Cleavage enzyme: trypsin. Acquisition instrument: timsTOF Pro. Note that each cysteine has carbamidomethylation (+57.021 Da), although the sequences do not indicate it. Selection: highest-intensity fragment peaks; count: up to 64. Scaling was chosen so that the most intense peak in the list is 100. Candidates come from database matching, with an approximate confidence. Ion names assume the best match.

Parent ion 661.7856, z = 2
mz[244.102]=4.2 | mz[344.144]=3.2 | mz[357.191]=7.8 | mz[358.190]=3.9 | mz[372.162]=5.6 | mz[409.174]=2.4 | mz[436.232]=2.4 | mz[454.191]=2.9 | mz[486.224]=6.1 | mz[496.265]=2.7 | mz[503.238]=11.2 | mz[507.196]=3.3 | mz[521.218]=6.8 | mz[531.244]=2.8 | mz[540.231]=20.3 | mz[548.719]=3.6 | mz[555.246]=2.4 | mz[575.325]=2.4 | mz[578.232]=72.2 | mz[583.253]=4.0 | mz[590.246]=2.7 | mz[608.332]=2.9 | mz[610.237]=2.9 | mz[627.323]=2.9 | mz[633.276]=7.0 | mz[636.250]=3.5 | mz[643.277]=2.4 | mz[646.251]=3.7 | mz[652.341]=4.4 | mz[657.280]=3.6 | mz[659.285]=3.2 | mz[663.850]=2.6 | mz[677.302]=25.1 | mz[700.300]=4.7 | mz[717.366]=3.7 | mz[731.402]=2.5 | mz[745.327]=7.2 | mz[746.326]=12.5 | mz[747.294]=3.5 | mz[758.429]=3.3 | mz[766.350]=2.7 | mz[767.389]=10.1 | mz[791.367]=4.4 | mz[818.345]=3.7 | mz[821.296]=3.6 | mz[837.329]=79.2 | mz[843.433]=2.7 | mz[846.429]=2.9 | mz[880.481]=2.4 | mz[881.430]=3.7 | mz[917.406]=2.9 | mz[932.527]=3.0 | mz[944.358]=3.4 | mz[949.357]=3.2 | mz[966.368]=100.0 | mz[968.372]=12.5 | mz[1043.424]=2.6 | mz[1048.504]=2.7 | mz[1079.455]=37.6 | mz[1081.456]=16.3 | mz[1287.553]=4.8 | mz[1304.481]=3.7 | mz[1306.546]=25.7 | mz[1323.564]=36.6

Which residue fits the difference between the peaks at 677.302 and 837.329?
Difference 160.027, in line with cysteine (C) with carbamidomethylation (residue mass 160.031).

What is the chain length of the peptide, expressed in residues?
11 amino acid residues.

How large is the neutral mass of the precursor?
Applying (m/z − 1.00728) × 2 yields 1321.557 Da.

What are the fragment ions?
{"521.218": "y4", "578.232": "y5", "677.302": "y6", "837.329": "y7", "966.368": "y8", "1079.455": "y9", "540.231": "y9(2+)", "633.276": "y10(2+)", "244.102": "b2", "357.191": "b3", "486.224": "b4", "646.251": "b5", "745.327": "b6", "659.285": "y6-H2O", "949.357": "y8-NH3", "944.358": "b8-H2O"}

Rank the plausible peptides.
GWIECVGCADR (99%)

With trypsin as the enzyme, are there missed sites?
None were missed.

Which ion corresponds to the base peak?
The ion observed at m/z 966.368 is y8. It represents the last 8 residues (ECVGCADR), charge 1+.

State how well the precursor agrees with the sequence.
Since the calculated m/z is 661.7844, the error works out to +1.7 ppm.

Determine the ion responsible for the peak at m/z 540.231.
The m/z 540.231 peak is y9(2+), meaning the last 9 residues (IECVGCADR), charge 2+.